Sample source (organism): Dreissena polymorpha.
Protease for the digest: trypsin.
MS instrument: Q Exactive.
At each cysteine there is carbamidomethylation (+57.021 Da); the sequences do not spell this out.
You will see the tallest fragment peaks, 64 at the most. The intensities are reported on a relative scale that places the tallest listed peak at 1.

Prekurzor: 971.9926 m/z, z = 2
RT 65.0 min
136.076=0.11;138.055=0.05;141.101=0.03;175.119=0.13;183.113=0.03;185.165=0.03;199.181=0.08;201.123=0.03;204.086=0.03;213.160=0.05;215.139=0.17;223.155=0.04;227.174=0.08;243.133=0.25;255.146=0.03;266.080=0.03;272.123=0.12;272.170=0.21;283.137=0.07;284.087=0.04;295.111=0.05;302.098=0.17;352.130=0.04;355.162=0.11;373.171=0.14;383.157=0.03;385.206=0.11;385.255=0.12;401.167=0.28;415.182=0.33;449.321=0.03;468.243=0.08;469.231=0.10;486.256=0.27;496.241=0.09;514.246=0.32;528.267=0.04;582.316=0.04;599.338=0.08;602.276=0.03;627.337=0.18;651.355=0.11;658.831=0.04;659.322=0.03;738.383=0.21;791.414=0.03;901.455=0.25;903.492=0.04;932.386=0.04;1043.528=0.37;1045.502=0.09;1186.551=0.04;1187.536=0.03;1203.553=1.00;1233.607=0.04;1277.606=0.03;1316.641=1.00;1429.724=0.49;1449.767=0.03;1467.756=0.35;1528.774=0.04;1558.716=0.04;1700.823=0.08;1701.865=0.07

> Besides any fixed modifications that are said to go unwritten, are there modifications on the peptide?
No, none to report.

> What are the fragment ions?
175.119 -> y1 +R, 272.170 -> y2 +P, 385.255 -> y3 +L, 651.355 -> y5 +HE, 738.383 -> y6 +S, 901.455 -> y7 +Y, 1043.528 -> y9 +AA, 1203.553 -> y10 +C, 602.276 -> y10^2, 1316.641 -> y11 +I, 658.831 -> y11^2, 1429.724 -> y12 +I, 1528.774 -> y13 +V, 1700.823 -> y15 +GD, 243.133 -> b2 +IE, 415.182 -> b4 +GD, 514.246 -> b5 +V, 627.337 -> b6 +I, 1558.716 -> b14, 255.146 -> y2-NH3, 1186.551 -> y10-NH3, 496.241 -> b5-H2O, 215.139 -> a2, 486.256 -> a5, 599.338 -> a6, 185.165 -> VI-CO internal, 199.181 -> II-CO internal, 213.160 -> VI internal, 227.174 -> II internal, 272.123 -> GDV internal, 284.087 -> EGD-H2O internal, 302.098 -> EGD internal, 385.206 -> GDVI internal, 401.167 -> EGDV internal, 136.076 -> Y immonium

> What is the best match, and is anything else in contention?
IEGDVIICAAYSHELPR
Est. probability: 99%

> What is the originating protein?
Large ribosomal subunit protein uL18 (DPMN_151457, A0A9D4J6Z2), residues 69 to 85.